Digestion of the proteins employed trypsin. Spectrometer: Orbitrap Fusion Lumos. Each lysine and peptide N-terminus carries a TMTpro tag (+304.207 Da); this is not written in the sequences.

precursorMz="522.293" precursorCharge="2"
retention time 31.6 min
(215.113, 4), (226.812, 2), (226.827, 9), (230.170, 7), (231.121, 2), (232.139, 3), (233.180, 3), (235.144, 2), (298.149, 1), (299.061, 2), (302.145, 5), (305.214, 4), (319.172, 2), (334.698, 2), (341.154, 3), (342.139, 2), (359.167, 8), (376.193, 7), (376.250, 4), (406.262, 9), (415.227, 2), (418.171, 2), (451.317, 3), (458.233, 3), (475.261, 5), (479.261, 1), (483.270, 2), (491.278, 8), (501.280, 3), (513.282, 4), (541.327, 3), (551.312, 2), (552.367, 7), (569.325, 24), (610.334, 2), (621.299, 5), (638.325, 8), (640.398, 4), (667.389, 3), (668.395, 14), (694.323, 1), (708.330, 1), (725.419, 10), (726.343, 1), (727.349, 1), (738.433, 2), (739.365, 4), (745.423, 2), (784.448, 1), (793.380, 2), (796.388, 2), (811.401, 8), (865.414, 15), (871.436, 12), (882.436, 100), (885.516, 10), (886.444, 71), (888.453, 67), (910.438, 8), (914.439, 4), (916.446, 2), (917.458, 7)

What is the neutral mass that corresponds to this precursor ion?
1042.571 Da, i.e. (m/z − 1.00728) × 2.

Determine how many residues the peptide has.
7 residues long.

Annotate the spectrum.
* 232.139 = y2+ +GR
* 319.172 = y3+ +S
* 376.193 = y4+ +G
* 475.261 = y5+ +V
* 638.325 = y6+ +Y
* 406.262 = b1+ +T
* 569.325 = b2+ +Y
* 668.395 = b3+ +V
* 725.419 = b4+ +G
* 215.113 = y2-NH3+
* 302.145 = y3-NH3+
* 359.167 = y4-NH3+
* 458.233 = y5-NH3+
* 621.299 = y6-NH3+
* 551.312 = b2-H2O+
* 541.327 = a2+
* 640.398 = a3+
* 305.214 = whole tag

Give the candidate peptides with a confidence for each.
TYVGSGR
Probability: 0.99

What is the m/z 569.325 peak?
The peak at m/z 569.325 is the ion b2+, which here means the first 2 residues (TY), charge 1+.

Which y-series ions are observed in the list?
y2, y3, y4, y5 and y6.

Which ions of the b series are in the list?
b1, b2, b3 and b4.